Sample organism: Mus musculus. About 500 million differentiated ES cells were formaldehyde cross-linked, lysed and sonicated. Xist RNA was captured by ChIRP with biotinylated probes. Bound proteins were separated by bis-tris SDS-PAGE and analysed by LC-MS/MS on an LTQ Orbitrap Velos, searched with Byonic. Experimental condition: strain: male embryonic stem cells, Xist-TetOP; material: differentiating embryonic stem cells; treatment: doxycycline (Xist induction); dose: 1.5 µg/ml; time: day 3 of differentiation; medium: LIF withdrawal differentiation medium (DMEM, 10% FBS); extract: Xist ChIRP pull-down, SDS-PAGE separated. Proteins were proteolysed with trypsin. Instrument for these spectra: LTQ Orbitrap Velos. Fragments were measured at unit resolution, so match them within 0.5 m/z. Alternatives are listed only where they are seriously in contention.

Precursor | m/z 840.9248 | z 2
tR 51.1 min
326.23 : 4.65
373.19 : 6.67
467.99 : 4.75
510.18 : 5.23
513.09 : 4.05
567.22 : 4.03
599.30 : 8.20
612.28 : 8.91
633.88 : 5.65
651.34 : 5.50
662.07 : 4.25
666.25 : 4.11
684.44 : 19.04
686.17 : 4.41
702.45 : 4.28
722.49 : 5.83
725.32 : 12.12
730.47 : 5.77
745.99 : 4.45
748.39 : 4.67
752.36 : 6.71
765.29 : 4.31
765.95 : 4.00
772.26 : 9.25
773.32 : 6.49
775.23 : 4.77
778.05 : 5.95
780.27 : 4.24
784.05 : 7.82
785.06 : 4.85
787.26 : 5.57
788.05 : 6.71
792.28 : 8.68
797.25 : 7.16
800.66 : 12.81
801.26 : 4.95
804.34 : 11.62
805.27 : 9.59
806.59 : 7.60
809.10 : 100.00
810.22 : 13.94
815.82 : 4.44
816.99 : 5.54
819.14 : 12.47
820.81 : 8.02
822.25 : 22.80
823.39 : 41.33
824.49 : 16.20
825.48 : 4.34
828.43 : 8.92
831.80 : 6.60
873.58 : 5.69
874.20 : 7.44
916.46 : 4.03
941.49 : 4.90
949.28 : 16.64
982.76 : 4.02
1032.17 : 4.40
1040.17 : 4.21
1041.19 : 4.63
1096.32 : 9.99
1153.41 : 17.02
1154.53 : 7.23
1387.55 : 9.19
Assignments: y7 (949.28), y8 (1096.32), y9 (1153.41), y11 2+ (684.44), b12 (1387.55), y6-NH3 (819.14), b5-H2O (510.18), b9-H2O (941.49), p-H2O 2+ (831.80), y9 isotope (1154.53)
Likeliest peptide: ALETLGFLNHYQM(+15.99)K
Probability: 98%
Elemental formula: C76H117N19O22S
Calculated mass: 1679.8341 Da
Matched intensity: 18%
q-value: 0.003
Protein match: Heterogeneous nuclear ribonucleoprotein L (Hnrnpl, Q8R081)
Residues: 552-565
Species: Mus musculus
Neutral mass: 1679.835 Da